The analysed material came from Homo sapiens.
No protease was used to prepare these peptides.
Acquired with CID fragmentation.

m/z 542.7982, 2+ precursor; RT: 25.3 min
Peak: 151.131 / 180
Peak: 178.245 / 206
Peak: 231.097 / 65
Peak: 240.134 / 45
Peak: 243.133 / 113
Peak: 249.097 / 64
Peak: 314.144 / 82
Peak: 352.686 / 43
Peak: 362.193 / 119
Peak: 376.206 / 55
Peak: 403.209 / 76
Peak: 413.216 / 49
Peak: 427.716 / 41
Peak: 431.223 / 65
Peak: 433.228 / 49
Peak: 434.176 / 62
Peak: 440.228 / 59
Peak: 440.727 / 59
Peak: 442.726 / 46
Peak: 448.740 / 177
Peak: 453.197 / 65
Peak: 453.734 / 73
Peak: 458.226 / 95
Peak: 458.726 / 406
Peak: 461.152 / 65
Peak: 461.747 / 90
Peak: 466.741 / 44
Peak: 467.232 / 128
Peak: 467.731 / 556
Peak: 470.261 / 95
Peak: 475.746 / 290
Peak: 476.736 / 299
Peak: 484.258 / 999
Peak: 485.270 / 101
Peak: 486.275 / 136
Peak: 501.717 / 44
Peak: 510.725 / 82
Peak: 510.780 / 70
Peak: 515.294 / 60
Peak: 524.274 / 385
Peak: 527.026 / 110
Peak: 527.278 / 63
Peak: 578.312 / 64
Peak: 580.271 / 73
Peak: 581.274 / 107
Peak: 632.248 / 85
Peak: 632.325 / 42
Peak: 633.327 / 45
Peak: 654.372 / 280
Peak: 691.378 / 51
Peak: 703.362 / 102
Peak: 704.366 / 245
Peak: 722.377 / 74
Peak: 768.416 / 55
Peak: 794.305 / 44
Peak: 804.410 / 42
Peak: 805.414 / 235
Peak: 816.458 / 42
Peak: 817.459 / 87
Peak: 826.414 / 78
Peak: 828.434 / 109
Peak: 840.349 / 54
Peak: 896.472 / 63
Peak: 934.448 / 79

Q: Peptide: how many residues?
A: 9 residues long.

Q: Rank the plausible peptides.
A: KQHFINQAV
Certainty: confident, 99%
Alternative assignments: none in contention

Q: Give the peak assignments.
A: 484.258: b8++, 475.746: b8-NH3++, 654.372: b5, 448.740: b7++, 828.434: y7, 314.144: internal NQA, 431.223: y4, 527.278: y5-NH3, 896.472: b7, 440.727: b7-NH3++ 13C, 440.228: b7-NH3++, 376.206: b3-H2O, 768.416: b6, 691.378: y6, 413.216: y4-H2O, 240.134: b2-NH3

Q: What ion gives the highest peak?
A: The signal at m/z 484.258 is annotated b8++: the first 8 residues (KQHFINQA), charge 2+.